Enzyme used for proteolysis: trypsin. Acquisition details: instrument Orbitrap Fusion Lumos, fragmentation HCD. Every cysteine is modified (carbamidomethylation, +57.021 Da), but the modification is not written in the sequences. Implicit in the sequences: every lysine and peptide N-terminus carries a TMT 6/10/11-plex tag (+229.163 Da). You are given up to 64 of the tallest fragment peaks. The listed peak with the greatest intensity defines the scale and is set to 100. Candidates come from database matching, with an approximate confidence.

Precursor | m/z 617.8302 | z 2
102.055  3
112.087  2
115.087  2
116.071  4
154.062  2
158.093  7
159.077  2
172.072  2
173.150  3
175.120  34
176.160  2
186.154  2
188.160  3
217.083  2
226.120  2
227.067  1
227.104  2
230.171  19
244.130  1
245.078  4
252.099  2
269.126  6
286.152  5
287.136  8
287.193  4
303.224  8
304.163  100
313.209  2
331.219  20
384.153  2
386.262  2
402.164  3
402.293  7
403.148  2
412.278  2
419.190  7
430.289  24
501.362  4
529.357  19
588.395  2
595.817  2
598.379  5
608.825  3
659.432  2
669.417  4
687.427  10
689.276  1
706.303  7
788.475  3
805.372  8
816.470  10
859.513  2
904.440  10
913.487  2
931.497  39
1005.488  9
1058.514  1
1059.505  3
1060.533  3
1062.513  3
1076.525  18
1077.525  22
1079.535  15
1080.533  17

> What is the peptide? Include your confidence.
TVVSAEDER, probability 99%

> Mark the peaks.
102.055 imm. E
112.087 imm. R-NH3
158.093 y1-NH3
159.077 int. SA
175.120 y1
217.083 int. ED-CO
227.067 int. ED-H2O
230.171 cleaved tag
245.078 int. ED
286.152 y2-H2O
287.136 y2-NH3
303.224 a1
304.163 y2
331.219 b1
402.164 y3-NH3
402.293 a2
403.148 int. SAED
412.278 b2-H2O
419.190 y3
430.289 b2
501.362 a3
529.357 b3
598.379 b4-H2O
608.825 parent-H2O(2+)
659.432 a5
669.417 b5-H2O
687.427 b5
689.276 y6-NH3
706.303 y6
788.475 a6
805.372 y7
816.470 b6
904.440 y8
913.487 b7-H2O
931.497 b7
1060.533 b8

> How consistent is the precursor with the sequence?
The calculated m/z equals 617.8275; accordingly, the error equals +4.4 ppm.

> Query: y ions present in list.
y1, y2, y3, y6, y7 and y8.

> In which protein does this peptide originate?
Transcriptional regulator, GntR family (Dhaf_2930, B8FYN0), residues 138 to 146.